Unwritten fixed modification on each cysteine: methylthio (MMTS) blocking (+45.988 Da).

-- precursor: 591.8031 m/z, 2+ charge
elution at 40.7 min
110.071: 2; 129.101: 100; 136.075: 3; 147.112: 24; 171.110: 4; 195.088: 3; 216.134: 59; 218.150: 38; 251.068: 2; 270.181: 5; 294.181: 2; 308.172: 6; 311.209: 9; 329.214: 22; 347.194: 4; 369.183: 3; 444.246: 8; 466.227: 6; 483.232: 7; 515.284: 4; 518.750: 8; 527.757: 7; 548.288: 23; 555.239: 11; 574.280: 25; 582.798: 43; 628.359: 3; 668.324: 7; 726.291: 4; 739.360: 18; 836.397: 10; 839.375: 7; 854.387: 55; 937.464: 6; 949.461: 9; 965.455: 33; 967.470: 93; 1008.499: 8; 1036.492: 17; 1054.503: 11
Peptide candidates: {"SKIDALGEEAK with a sodium ion in place of a proton (+21.982 Da); the site is not settled": "90%"}
Precursor neutral mass: 1181.592 Da
Identified fragments:
* 147.112 = y1
* 218.150 = y2
* 347.194 = y3
* 555.239 = y5
* 668.324 = y6
* 739.360 = y7
* 854.387 = y8
* 967.470 = y9
* 548.288 = y10 2+
* 216.134 = b2
* 329.214 = b3
* 444.246 = b4
* 515.284 = b5
* 628.359 = b6
* 965.455 = b9
* 483.232 = b9 2+
* 1036.492 = b10
* 518.750 = b10 2+
* 129.101 = y1-H2O
* 949.461 = y9-H2O
* 311.209 = b3-H2O
* 937.464 = a9
* 1008.499 = a10
* 582.798 = precursor-H2O 2+

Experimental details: Species sampled: Heligmosomoides polygyrus bakeri. The sample: material: excretory-secretory products; time: L4 stage (6 days post infection). The digestion used trypsin. MS/MS acquired on LTQ Orbitrap Elite.